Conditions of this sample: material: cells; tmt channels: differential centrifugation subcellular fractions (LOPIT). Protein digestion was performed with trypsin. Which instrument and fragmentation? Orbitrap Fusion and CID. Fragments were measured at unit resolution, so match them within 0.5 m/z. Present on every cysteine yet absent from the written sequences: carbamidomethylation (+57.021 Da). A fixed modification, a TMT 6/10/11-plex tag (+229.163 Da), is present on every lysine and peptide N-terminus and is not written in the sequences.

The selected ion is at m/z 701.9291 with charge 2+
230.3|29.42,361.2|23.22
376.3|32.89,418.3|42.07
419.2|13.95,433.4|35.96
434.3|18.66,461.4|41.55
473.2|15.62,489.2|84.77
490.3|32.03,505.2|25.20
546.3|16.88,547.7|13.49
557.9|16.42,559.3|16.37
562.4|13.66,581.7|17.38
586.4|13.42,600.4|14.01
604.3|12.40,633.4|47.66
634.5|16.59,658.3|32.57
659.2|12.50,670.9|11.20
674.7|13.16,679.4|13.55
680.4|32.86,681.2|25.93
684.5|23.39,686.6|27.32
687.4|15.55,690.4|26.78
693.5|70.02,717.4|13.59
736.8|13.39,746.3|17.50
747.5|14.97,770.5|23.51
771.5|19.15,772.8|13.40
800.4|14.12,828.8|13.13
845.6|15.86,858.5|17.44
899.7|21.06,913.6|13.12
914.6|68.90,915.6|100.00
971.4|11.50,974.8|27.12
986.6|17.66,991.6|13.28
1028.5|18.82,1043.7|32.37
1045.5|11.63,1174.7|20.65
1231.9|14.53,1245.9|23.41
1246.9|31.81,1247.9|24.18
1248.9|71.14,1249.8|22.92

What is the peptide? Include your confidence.
MGAPALSIGK
Estimated probability: 0.99

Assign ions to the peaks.
b1 361.2, y1 376.3, b2 418.3, b2 iso1 419.2, y2 433.4, a3 461.4, b3 489.2, b3 iso1 490.3, y3 546.3, b4 586.4, y4 633.4, y4 iso1 634.5, y5 746.3, b6 770.5, y6-NH3 800.4, y7 914.6